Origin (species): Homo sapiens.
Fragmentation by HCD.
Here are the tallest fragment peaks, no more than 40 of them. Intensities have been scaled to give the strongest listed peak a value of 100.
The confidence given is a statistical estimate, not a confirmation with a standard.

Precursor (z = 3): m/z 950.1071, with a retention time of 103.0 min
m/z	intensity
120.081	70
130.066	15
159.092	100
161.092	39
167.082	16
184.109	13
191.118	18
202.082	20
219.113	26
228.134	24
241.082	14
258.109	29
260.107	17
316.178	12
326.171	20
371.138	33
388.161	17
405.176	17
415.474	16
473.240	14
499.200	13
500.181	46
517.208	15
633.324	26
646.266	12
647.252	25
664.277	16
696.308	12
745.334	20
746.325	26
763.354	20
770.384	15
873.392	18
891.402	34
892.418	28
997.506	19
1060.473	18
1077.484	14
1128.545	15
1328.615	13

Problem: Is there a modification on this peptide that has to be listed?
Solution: Nope.

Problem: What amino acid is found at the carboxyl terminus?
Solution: Alanine, i.e. A.

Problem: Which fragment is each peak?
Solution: {"y2+": 161.092, "y6+": 633.324, "y7+": 770.384, "y9+": 997.506, "y10+": 1128.545, "b2+": 260.107, "b3+": 388.161, "b4+": 517.208, "b5+": 664.277, "b6+": 763.354, "b7+": 891.402, "b8+": 1077.484, "b3-NH3+": 371.138, "b4-H2O+": 499.200, "b4-NH3+": 500.181, "b5-H2O+": 646.266, "b5-NH3+": 647.252, "b6-H2O+": 745.334, "b6-NH3+": 746.325, "b7-H2O+": 873.392, "int FA-CO": 191.118, "int NS": 202.082, "int FA": 219.113, "int VQ": 228.134, "int QE": 258.109, "int PVE": 326.171, "int QEF": 405.176, "int PVEF": 473.240, "imm F": 120.081, "imm W": 159.092}

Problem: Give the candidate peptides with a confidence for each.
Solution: QMQEFVQWLNSEEAMNLHPVEFAA
Est. probability: 0.99
Other possibilities: n/a

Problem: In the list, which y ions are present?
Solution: y2, y6, y7, y9 and y10.